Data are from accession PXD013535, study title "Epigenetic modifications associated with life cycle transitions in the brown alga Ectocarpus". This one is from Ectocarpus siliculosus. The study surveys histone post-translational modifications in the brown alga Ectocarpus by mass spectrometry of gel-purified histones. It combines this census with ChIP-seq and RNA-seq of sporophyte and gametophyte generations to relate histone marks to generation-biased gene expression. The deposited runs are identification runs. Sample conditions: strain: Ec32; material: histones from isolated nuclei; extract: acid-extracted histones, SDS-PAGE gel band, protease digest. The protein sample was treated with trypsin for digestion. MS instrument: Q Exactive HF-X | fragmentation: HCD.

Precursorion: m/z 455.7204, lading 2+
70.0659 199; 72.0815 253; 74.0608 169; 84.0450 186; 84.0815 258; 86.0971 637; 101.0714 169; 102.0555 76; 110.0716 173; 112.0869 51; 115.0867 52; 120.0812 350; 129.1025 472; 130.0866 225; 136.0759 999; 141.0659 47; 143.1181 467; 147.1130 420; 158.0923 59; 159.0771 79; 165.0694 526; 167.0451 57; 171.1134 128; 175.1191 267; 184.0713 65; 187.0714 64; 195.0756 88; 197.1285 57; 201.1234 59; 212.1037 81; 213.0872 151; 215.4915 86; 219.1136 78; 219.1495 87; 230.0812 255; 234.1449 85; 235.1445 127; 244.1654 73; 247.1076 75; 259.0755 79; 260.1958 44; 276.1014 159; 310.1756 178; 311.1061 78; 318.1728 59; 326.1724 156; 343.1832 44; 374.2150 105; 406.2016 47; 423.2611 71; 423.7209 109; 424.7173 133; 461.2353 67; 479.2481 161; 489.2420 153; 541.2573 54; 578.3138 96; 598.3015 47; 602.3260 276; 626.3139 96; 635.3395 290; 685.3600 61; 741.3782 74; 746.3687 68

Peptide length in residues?
It has 7 residues.

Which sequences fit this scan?
M(+15.99)QPDIYK
Certainty: good
Also possible: none in contention

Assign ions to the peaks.
70.0659 is P immonium, 84.0450 is Q-NH3 immonium, 84.0815 is K-NH3 immonium, 86.0971 is L/I immonium, 101.0714 is Q immonium, 129.1025 is y1-H2O, 130.0866 is y1-NH3, 136.0759 is Y immonium, 147.1130 is y1, 212.1037 is b2-CH4SO, 259.0755 is b2-NH3, 276.1014 is b2, 310.1756 is y2, 318.1728 is y5^2+, 326.1724 is int(PDI), 423.2611 is y3, 423.7209 is prec-CH4SO^2+, 635.3395 is y5, 746.3687 is y6-NH3

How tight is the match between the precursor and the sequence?
m/z (calc) = 455.7206; error = -0.4 ppm.